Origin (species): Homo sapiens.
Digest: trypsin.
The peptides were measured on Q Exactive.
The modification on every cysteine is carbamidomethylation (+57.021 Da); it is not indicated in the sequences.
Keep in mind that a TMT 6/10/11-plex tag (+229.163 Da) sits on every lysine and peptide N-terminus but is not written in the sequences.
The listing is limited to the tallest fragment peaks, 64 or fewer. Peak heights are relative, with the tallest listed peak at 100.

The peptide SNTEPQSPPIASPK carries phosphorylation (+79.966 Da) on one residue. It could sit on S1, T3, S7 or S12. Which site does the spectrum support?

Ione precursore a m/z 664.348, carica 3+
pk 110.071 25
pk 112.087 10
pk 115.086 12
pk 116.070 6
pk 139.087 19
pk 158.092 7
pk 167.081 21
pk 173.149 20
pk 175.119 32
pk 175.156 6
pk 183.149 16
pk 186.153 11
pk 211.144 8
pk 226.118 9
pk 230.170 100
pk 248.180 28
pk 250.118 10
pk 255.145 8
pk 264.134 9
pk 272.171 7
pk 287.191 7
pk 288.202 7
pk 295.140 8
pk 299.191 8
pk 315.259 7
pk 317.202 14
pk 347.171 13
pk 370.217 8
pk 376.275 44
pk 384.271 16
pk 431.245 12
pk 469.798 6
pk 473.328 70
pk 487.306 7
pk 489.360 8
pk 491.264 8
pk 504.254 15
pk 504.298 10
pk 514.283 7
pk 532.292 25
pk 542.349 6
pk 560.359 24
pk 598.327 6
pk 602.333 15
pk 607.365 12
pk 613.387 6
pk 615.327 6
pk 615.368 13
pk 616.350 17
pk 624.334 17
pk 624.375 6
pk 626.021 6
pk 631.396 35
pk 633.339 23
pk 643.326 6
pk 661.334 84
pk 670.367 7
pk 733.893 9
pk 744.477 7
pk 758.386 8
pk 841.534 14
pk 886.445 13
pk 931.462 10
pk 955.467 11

The position is S7, as in SNTEPQS[Phospho]PPIASPK. b3+ at 532.292, b4+ at 661.334 and b6+ at 886.445 will fit S7 but will not fit T3. Judged by y3+ at 560.359, y4+ at 631.396 and y6+ at 841.534, the fit is to S7 and not to S12. A modification at S7 accounts for b1+ at 317.202, b3+ at 532.292 and b4+ at 661.334, whereas one at S1 does not.

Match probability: 99%
Fragment matches: 230.17: whole tag, 272.17: y3-NH3++, 317.20: b1+, 376.28: y1+, 431.25: b2+, 469.80: y7++, 473.33: y2+, 504.30: a3+, 514.28: b3-H2O+, 532.29: b3+, 542.35: y3-H2O+, 560.36: y3+, 613.39: y4-H2O+, 631.40: y4+, 633.34: a4+, 643.33: b4-H2O+, 661.33: b4+, 744.48: y5+, 758.39: b5+, 841.53: y6+, 886.45: b6+, 955.47: b7-H3PO4+